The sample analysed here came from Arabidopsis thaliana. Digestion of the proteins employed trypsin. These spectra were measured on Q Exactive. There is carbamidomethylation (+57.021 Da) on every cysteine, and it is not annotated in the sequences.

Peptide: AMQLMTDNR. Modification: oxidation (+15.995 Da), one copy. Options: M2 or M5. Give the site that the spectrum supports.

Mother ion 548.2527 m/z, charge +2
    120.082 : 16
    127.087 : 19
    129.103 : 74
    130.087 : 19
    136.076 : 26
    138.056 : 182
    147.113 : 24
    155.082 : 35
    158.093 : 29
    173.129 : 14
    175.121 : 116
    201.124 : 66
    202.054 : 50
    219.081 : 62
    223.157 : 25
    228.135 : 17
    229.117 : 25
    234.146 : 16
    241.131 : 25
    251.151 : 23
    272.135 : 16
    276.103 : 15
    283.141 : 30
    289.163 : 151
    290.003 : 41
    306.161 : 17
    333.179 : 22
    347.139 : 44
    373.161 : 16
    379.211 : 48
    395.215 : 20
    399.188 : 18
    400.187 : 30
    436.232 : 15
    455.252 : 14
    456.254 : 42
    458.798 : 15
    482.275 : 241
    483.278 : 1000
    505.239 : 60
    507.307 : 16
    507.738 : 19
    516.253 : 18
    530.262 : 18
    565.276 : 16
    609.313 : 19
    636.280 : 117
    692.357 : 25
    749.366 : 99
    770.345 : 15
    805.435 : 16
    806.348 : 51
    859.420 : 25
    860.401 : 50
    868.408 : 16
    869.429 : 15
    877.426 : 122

With the modification at M2, the peptide reads AM(ox)QLMTDNR. What is seen for y5 at 636.280, y6 at 749.366 and y7 at 877.426 fits M2 and does not fit M5.

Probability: 0.99
Labelled peaks: b2-CH4SO = 155.082; y1-NH3 = 158.093; y1 = 175.121; b2 = 219.081; y2-NH3 = 272.135; b3-CH4SO = 283.141; y2 = 289.163; b3 = 347.139; y4 = 505.239; p-CH4SO 2+ = 516.253; y5 = 636.280; y6 = 749.366; y7-H2O = 859.420; y7-NH3 = 860.401; y7 = 877.426